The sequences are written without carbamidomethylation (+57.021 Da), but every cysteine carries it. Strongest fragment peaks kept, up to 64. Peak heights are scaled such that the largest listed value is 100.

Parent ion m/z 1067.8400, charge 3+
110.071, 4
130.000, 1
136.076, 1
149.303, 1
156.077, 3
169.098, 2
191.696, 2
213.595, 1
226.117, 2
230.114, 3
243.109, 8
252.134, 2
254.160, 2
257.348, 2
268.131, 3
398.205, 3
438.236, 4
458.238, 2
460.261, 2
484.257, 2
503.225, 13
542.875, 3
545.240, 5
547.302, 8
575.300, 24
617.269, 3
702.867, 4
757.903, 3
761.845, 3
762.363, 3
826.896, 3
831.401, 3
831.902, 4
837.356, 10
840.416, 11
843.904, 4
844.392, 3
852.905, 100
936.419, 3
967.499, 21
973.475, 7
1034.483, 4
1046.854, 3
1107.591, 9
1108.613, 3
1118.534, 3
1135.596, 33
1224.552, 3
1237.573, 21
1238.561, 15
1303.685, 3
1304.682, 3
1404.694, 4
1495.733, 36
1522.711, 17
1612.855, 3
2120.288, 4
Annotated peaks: 110.07 H immonium; 136.08 Y immonium; 156.08 y1; 169.10 internal AP; 230.11 internal TQ; 243.11 y2; 254.16 b2; 398.21 internal PATQ; 438.24 internal PAPAT; 458.24 internal PGFVG; 484.26 b9(2+); 503.23 y4; 545.24 internal PATQM[Oxidation]; 547.30 a5; 575.30 b5; 617.27 y5; 702.87 b14(2+); 757.90 b15-18(2+); 761.85 y14(2+); 831.40 b16-18(2+); 831.90 b16-17(2+); 837.36 y7; 840.42 b16(2+); 936.42 y8; 967.50 b9; 1107.59 a11; 1135.60 b11; 1237.57 y11; 1303.69 b13; 1304.68 b13 13C; 1522.71 y14
Putative peptide: RPSYAPPPTPAPATQM[Oxidation]PSTPGFVGYNPYSH [highly likely, 90%]
PTMs: oxidation on M16
Theoretical neutral mass: 3200.5026 Da
Precursor mass error: -1.4 ppm
Explained intensity: 52%
Bonds covered: 14 of 29
Protein match: SWI/SNF-related matrix-associated actin-dependent regulator of chromatin subfamily E member 1 (SMARCE1, Q969G3)
Residues: 4-33
Protein's organism: Homo sapiens
Neutral mass: 3200.498 Da

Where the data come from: Sample source (organism): Homo sapiens. Fragmentation by HCD.